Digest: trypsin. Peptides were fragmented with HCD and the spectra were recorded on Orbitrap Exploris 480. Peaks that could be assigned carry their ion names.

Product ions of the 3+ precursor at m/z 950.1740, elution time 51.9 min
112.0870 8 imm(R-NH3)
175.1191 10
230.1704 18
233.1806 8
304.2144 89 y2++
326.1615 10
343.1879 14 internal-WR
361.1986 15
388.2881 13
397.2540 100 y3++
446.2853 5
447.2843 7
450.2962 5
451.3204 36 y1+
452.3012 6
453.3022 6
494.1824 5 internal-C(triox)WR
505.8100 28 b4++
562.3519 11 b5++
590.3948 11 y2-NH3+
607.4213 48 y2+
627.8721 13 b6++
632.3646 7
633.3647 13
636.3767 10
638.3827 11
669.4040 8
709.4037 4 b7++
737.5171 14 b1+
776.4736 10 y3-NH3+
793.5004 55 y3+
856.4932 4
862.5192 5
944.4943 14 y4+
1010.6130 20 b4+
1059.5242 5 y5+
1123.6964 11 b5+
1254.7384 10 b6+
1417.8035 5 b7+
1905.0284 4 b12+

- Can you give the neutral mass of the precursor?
  The m/z less the proton mass (1.00728), all multiplied by 3, is 2847.500 Da.

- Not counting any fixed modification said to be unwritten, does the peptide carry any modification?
  Yes, it carries a TMTpro tag on the N-terminus, a TMTpro tag on K1, trioxidation on C13 and a TMTpro tag on K16.

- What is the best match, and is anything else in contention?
  (tmtpro)-K(tmtpro)GTDIMYTGTLDC(triox)WRK(tmtpro)
Confidence: 0.90
Also possible: none

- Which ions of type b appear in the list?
  b1, b4, b5, b6, b7 and b12.